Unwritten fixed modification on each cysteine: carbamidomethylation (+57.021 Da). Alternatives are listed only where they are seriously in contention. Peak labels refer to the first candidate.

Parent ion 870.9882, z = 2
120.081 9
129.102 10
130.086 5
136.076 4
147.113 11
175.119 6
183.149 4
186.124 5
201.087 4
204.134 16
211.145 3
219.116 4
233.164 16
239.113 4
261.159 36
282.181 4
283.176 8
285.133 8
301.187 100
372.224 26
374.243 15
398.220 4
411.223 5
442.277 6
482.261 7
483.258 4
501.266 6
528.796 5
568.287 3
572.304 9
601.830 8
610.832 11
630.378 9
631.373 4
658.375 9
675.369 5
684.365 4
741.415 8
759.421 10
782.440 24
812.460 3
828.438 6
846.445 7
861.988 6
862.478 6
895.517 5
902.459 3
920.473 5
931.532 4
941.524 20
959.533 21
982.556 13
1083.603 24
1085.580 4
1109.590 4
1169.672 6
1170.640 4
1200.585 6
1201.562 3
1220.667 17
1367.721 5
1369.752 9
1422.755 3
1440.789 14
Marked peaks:
301.187	y(3)
261.159	b(2)
372.224	y(4)
782.440	y(8)
1083.603	y(11)
959.533	b(8)
941.524	b(8)-H2O
1220.667	y(12)
204.134	y(2)
233.164	a(2)
374.243	b(3)
1440.789	b(13)
982.556	y(10)
147.113	y(1)
610.832	y(12)(2+)
129.102	y(1)-H2O
759.421	b(6)
630.378	a(5)
1369.752	b(12)
658.375	b(5)
120.081	imm(F)
572.304	y(6)
283.176	y(3)-H2O
601.830	y(12)-H2O(2+)
285.133	internal-FH
741.415	b(6)-H2O
482.261	internal-PIAEA
846.445	b(7)
501.266	y(5)
861.988	precursor-H2O(2+)
828.438	b(7)-H2O
862.478	precursor-NH3(2+)
1169.672	b(10)
675.369	y(13)-H2O(2+)
1367.721	y(13)
130.086	y(1)-NH3
895.517	y(9)
411.223	internal-PIAE
186.124	y(2)-H2O
528.796	b(9)(2+)
201.087	internal-AE
398.220	internal-LFH
684.365	y(13)(2+)
183.149	internal-LP-CO
239.113	internal-HT
483.258	y(5)-H2O
282.181	internal-PIA
211.145	internal-LP
Proposed sequence: LFLFHTSLPIAEAPGK
P(correct): 0.99
Theoretical neutral mass: 1739.9610 Da
Intensity explained: 90%
Species: Mus musculus

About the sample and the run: The biological material was derived from Mus musculus. Recorded for this sample: strain: C57BL/6; material: jejunum enterocytes. The proteins were cleaved with trypsin. Fragmentation technique: HCD.